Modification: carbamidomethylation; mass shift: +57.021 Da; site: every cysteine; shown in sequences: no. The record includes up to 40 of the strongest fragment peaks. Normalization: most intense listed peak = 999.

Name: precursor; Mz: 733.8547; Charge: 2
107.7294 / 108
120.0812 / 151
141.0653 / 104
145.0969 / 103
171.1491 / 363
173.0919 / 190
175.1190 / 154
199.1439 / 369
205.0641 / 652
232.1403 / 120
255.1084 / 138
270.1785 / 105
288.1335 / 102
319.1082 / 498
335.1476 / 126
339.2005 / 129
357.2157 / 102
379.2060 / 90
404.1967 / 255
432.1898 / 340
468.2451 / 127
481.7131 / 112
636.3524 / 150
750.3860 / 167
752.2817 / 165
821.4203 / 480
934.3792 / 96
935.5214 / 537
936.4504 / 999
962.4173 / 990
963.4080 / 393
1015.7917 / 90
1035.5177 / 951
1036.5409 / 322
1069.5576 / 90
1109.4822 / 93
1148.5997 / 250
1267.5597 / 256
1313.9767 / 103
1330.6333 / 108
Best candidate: M(ox)GNIVDANGTVFGR 99%
Elemental formula: C61H99N19O21S | Monoisotopic mass: 1465.6984 Da | Mass error: -2.4 ppm | Matched intensity: 51% | Cleavages seen: 10 of 13 | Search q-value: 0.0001 | Taxon: Aspergillus brasiliensis | Order taken from the database: M1-G2, G9-V11
What each peak is: {"175.1190": "y1", "232.1403": "y2", "379.2060": "y3", "636.3524": "y6", "750.3860": "y7", "821.4203": "y8", "936.4504": "y9", "1035.5177": "y10", "1148.5997": "y11", "205.0641": "b2", "319.1082": "b3", "432.1898": "b4", "141.0653": "b2-CH4SO", "255.1084": "b3-CH4SO", "404.1967": "a4", "120.0812": "imm. F"}
Likely interfering peptide: VVASFPIACGECR (2+), giving b2 199.1439, b3 270.1785, y2 335.1476, y6 752.2817, y8 962.4173, y9 1109.4822, y11 1267.5597

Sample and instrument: The biological source of the sample is Aspergillus brasiliensis CBS 101740. Conditions of this sample: strain: CBS 101740; material: conidia; treatment: pulsed light; dose: 1.24 J/cm2. The protease used was trypsin. Acquisition instrument: Q Exactive HF.